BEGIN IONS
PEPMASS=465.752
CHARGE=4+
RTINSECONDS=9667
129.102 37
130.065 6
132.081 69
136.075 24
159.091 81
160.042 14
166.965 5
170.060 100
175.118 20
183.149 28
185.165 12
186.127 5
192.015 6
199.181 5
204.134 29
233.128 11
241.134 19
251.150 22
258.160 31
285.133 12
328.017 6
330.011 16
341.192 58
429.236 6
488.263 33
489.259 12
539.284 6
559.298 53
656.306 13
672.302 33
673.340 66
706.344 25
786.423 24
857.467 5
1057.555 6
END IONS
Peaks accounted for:
y2: 204.134
y3: 341.192
y4: 488.263
y5: 559.298
y6: 673.340
y7: 786.423
y1-18: 129.102
a2: 258.160
int. LH: 251.150
int. FH: 285.133
int. PIGAAE: 539.284
imm(W): 159.091
Sequences that fit:
1. WVLHPIGAAELNAFHGK: very likely
Modified residues: none
Molecular formula: C88H130N24O21
Calculated monoisotopic mass: 1858.9842 Da
Bond coverage: 6 of 16
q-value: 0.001
From protein: Restriction endonuclease type IV Mrr domain-containing protein (PP_3694, Q88GM7)
Location: 226-242
Protein's organism: Pseudomonas putida

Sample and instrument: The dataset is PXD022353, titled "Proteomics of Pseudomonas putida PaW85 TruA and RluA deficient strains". Species of origin: Pseudomonas putida KT2440. The sample: strain: PaW85 (KT2440 isogenic); material: whole cells; genotype: truA deletion; medium: M9 glucose + casamino acids; time: mid-log phase. Protein digestion was performed with trypsin. Instrument for these spectra: LTQ Orbitrap XL.